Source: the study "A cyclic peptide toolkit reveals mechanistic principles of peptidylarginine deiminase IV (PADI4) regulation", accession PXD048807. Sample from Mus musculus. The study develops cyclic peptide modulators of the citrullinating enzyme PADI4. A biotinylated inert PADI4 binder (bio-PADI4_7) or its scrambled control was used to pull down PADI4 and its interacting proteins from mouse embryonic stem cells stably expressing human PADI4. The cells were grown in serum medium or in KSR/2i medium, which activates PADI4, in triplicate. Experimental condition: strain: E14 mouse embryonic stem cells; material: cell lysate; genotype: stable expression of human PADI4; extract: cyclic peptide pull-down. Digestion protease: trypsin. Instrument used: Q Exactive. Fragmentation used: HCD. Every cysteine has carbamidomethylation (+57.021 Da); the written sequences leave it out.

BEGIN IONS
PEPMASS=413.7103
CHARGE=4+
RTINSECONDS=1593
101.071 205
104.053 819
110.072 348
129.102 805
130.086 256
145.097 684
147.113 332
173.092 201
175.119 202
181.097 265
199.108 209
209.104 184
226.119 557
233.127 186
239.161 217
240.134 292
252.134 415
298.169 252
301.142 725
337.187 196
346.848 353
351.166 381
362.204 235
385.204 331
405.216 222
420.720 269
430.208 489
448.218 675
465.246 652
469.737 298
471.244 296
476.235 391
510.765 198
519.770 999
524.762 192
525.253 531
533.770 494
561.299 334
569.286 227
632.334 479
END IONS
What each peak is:
| m/z | ion |
|---|---|
| 147.113 | y1+ +K |
| 362.204 | y3+ +SQ |
| 561.299 | y5+ +AQ |
| 632.334 | y6+ +A |
| 385.204 | y7++ +H |
| 420.720 | y8++ +A |
| 471.244 | y9++ +T |
| 519.770 | y10++ +P |
| 346.848 | y10+++ |
| 129.102 | y1-H2O+ |
| 130.086 | y1-NH3+ |
| 173.092 | y3-NH3++ |
| 510.765 | y10-H2O++ |
| 240.134 | b2-H2O+ |
| 337.187 | b3-H2O+ |
| 465.246 | b4-H2O+ |
| 233.127 | b4-H2O++ |
| 181.097 | int. PT-H2O |
| 199.108 | int. PT |
| 209.104 | int. AH |
| 226.119 | int. PQ |
| 101.071 | Imm-Q |
| 104.053 | Imm-M |
| 110.072 | Imm-H |
What it could be:
  EKPQMPTAHAAQSQK, near certain
PTMs: none
Elemental formula: C69H114N22O23S
Theoretical neutral mass: 1650.8148 Da
Share of listed intensity explained: 58%
Source protein: Ubiquitin-associated protein 2 (Ubap2, Q91VX2)